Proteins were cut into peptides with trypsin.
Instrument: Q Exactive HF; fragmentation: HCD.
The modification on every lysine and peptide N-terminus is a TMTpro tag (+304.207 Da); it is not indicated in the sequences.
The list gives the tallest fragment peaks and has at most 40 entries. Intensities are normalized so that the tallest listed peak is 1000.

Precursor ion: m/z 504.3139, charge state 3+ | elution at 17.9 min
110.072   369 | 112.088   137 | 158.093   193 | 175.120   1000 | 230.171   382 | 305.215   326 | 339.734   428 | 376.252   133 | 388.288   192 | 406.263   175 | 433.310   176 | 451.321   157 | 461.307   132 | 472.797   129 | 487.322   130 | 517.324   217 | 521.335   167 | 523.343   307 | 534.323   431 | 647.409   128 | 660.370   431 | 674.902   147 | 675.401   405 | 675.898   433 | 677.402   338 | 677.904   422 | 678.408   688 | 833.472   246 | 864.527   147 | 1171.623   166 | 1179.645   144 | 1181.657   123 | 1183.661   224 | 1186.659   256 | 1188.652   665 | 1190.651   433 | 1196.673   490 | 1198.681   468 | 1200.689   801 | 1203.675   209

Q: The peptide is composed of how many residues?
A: Number of residues: 8.

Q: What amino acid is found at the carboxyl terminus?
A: R, that is, arginine.

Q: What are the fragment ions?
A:
* 112.088 = Imm-R-17
* 158.093 = y1-17
* 175.120 = y1
* 305.215 = tag ion
* 339.734 = y3^2
* 406.263 = b1
* 534.323 = b2
* 647.409 = b3
* 833.472 = b5
* 864.527 = y5

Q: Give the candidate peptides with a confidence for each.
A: TQIADAKR
Confidence: firm

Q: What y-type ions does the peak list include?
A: y1, y3 and y5.

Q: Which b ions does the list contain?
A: b1, b2, b3 and b5.

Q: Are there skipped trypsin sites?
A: After K7; 1 in total.